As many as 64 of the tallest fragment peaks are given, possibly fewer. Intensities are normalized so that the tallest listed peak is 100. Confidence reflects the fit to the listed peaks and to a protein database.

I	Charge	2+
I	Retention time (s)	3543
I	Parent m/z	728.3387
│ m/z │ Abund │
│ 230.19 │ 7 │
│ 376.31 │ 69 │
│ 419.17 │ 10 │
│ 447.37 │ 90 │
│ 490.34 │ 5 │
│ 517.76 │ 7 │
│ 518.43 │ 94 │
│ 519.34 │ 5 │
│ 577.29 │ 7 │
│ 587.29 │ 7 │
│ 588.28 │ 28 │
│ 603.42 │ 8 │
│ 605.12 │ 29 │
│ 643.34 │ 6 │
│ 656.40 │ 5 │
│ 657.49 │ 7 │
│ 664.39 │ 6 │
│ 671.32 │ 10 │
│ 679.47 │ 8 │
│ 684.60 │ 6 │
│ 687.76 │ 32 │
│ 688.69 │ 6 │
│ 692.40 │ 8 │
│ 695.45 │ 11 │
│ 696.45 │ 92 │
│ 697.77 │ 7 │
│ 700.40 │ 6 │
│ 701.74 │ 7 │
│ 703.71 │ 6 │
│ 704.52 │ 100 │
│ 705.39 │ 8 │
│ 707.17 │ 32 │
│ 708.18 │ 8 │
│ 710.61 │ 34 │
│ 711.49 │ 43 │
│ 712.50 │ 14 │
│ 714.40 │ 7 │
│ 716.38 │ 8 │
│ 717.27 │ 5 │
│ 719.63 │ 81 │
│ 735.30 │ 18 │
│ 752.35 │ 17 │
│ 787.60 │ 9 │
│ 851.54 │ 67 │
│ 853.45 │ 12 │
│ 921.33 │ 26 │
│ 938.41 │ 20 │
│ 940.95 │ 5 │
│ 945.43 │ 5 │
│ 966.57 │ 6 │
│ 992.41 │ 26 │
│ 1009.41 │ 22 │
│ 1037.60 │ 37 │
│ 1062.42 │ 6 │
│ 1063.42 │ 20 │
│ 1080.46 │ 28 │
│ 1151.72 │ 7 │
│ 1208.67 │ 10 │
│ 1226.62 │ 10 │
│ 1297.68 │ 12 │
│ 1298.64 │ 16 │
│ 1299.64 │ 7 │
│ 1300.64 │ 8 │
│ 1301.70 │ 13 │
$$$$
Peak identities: 704.52 = y4, 518.43 = y3, 447.37 = y2, 719.63 = parent-H2O 2+, 376.31 = y1, 851.54 = y5, 1037.60 = y6, 605.12 = b5 or y8 2+, 588.28 = b5-NH3, 1080.46 = b9, 992.41 = b8-NH3, 921.33 = b7-NH3, 1009.41 = b8, 938.41 = b7, 1063.42 = b9-NH3, 735.30 = b6-NH3, 752.35 = b6, 419.17 = b4, 1208.67 = y8, 705.39 = y4 isotope, 230.19 = b2-H2O, 1151.72 = y7, 577.29 = a5, 587.29 = b5-H2O, 1062.42 = b9-H2O
Sequence: C[Carbamidomethyl]SGNWM[Oxidation]WAAK[TMT6plex]
Probability correct: 99%
Molecular formula: C61[13C]4H95N16[15N]O17S2; Mass error: -0.6 ppm; Share of listed intensity explained: 62%; Bond coverage: 8 of 9; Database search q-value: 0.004

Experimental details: Taxon: Homo sapiens. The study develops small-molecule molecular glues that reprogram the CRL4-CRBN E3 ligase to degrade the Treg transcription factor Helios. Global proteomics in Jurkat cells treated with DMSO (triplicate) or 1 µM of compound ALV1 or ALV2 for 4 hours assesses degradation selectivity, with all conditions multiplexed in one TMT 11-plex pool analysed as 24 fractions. Experimental condition: run type: fraction series; strain: Jurkat; material: cells; health: T-cell acute lymphoblastic leukemia cell line; time: 4 hours; tmt channels: vehicle (DMSO) x3, ALV1 1 µM, ALV2 1 µM; fraction: 9. Protease used: trypsin. Precursors were fragmented using CID; instrument: Orbitrap Fusion Lumos. Fragment m/z values are accurate only to about 0.5.